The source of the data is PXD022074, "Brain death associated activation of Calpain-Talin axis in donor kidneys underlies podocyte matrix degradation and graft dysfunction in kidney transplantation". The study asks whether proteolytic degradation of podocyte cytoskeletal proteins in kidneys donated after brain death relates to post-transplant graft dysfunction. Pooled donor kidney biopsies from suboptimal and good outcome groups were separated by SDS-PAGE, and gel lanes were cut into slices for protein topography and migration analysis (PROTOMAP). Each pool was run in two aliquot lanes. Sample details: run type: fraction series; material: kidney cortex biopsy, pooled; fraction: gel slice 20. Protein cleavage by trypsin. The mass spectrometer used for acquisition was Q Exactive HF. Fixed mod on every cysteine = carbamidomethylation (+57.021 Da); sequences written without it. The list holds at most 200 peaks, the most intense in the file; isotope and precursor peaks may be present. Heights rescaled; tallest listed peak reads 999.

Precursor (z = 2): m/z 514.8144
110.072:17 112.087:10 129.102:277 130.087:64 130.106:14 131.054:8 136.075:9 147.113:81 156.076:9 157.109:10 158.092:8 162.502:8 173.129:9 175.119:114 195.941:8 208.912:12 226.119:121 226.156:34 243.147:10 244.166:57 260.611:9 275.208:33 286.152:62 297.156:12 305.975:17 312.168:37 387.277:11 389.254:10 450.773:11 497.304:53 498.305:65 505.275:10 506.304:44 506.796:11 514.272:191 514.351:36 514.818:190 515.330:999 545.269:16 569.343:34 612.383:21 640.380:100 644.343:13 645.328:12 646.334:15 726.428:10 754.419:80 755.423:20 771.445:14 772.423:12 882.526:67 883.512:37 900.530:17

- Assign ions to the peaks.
  147.113 -> y1 +K, 275.208 -> y2 +K, 389.254 -> y3 +N, 498.305 -> b4, 569.343 -> b5 +A, 640.380 -> b6 +A, 754.419 -> b7 +N, 882.526 -> b8 +K, 129.102 -> y1-H2O, 130.087 -> y1-NH3, 612.383 -> a6, 726.428 -> a7, 506.304 -> precursor-NH3++, 514.818 -> precursor++, 112.087 -> R-NH3 immonium, 130.106 -> y1-H2O M+1, 755.423 -> b7 M+1

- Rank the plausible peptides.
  {"RIVEAANKK": 0.99}

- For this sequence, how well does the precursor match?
  The error is +0.4 ppm, given a calculated m/z of 514.8142.